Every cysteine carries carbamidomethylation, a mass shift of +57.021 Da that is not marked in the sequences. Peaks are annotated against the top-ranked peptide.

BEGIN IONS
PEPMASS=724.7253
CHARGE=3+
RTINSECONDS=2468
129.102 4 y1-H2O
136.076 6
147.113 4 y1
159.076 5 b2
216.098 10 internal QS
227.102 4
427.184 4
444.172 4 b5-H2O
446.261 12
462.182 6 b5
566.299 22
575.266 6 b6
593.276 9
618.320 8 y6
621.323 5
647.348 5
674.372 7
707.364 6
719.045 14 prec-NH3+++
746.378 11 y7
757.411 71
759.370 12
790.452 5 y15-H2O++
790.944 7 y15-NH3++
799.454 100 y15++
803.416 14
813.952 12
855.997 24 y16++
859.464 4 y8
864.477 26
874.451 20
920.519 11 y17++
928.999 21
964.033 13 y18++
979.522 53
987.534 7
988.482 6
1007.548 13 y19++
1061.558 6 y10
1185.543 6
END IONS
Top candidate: ASSSEIPGRLLTTLQSAQGQK (99%)
Mods: none | Molecular formula: C91H158N28O33 | Theoretical neutral mass: 2171.1546 Da | Intensity explained: 44% | Cleavages seen: 10 of 20 | Stretches of unproven order: A1-S2, P7-L11, S16-Q20

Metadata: Experimental condition: run type: standard. Fragmentation by HCD. The peptides are synthetic standards.